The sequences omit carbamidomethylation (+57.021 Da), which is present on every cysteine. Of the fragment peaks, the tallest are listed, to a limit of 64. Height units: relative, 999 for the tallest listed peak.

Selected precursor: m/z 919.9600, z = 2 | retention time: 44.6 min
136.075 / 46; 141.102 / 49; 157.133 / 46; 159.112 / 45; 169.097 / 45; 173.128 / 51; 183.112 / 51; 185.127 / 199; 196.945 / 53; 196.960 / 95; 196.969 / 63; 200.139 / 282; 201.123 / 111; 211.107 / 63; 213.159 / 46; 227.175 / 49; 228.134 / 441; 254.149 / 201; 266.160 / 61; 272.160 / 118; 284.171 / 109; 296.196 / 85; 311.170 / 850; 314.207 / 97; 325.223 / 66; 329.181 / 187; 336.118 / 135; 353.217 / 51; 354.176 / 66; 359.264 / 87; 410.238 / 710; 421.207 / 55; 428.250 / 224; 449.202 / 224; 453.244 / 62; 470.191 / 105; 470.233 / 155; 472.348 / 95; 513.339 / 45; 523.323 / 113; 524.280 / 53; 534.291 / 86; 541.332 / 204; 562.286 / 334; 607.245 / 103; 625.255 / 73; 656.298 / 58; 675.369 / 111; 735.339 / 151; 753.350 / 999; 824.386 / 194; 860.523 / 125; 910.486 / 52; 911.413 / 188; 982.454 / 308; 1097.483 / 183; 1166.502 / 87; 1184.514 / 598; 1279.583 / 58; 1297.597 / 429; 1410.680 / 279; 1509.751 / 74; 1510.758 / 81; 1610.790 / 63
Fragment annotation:
- internal AP-CO, 141.102
- internal AP, 169.097
- internal TV-CO, 173.128
- internal TV-H2O, 183.112
- a2, 200.139
- internal TV, 201.123
- b2-NH3, 211.107
- internal VI, 213.159
- internal IL, 227.175
- b2, 228.134
- y2-H2O, 266.160
- y2, 284.171
- internal LTV-H2O, 296.196
- b3-H2O, 311.170
- internal LTV, 314.207
- b3, 329.181
- b4-H2O, 410.238
- b4, 428.250
- y4, 470.233
- a5, 513.339
- b5-H2O, 523.323
- b5, 541.332
- internal PGEGEH, 607.245
- y6, 656.298
- y7-H2O, 735.339
- y7, 753.350
- y8, 824.386
- b9-NH3, 910.486
- y9, 911.413
- y10, 982.454
- y11, 1097.483
- y12-H2O, 1166.502
- y12, 1184.514
- y13-H2O, 1279.583
- y13, 1297.597
- y14, 1410.680
- y15, 1509.751
- y15 13C, 1510.758
- y16, 1610.790
Candidates, best first:
1. NLTVILSDASAPGEGEHK picked at isotope +1 (probable)
Formula: C78H128N22O29 | Theoretical neutral mass: 1836.9218 Da | Intensity explained: 75% | Source protein: 5'-3' exoribonuclease 2 (XRN2, Q9H0D6) | Organism: Homo sapiens

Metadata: The biological source of the sample is Homo sapiens. Sample conditions: strain: HEK293; material: cells; extract: total proteome; method: SILAC labelling; fraction: 02. The proteins underwent trypsin digestion. MS/MS fragmentation: HCD.